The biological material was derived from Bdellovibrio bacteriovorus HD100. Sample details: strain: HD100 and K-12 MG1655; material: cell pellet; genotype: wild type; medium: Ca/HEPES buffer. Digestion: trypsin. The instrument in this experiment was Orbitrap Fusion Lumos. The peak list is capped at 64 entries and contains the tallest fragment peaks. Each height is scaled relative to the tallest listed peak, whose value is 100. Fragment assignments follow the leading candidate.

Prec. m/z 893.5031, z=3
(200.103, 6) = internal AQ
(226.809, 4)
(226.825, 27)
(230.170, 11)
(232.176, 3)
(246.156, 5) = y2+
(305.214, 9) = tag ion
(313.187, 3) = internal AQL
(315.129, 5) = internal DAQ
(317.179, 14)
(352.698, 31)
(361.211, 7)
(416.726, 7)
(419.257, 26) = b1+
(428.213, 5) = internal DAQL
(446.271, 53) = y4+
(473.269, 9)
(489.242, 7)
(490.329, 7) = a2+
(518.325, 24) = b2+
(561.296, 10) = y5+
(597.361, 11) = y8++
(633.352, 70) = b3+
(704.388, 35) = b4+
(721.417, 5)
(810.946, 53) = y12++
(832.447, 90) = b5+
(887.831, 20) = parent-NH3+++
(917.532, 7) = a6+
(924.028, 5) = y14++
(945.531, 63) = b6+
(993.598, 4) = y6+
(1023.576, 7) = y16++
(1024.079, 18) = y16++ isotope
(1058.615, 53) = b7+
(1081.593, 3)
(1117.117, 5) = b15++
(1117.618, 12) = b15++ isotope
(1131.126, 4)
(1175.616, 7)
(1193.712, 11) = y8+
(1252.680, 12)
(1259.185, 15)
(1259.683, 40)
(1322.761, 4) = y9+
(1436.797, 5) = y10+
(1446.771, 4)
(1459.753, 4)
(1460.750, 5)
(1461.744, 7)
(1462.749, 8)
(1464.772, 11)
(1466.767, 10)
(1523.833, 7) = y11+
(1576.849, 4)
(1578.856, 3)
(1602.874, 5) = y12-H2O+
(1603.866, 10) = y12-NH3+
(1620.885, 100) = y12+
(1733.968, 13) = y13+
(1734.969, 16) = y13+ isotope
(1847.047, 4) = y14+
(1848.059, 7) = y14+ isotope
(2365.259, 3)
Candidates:
1. (tmtpro)-NVDAQLLPSNESLK(tmtpro)DTVAR | 0.99
Monoisotopic mass: 2677.4896 Da; Precursor mass error: -0.8 ppm; Share of listed intensity explained: 75%; Bonds covered: 15 of 18; Organism: Bdellovibrio bacteriovorus; Measured neutral mass: 2677.487 Da